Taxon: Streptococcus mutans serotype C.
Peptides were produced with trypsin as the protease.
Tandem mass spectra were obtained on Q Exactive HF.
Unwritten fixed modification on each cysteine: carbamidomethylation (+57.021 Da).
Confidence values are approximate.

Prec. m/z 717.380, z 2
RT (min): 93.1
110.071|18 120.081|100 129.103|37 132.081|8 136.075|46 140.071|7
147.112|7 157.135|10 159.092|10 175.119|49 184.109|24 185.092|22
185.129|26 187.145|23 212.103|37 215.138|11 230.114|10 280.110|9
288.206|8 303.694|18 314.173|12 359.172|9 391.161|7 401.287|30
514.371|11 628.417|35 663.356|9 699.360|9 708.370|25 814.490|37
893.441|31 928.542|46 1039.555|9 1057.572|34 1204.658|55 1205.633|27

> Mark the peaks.
175.119 = y1, 288.206 = y2, 401.287 = y3, 514.371 = y4, 628.417 = y5, 814.490 = y6, 928.542 = y7, 1057.572 = y8, 1204.658 = y9, 230.114 = b2, 1039.555 = y8-H2O, 212.103 = b2-H2O, 359.172 = b3-H2O, 708.370 = parent-H2O++, 391.161 = internal-FEN, 120.081 = immonium F, 159.092 = immonium W

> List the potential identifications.
QTFENWNLLIR (prob. 99%)

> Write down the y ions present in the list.
y1, y2, y3, y4, y5, y6, y7, y8 and y9.

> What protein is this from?
Glycosyltransferase family 2 protein (IGS65_003995, A0AAX1K577), residues 26 to 36 (other genes whose proteins hold it: 2).

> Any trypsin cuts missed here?
Missed sites: 0.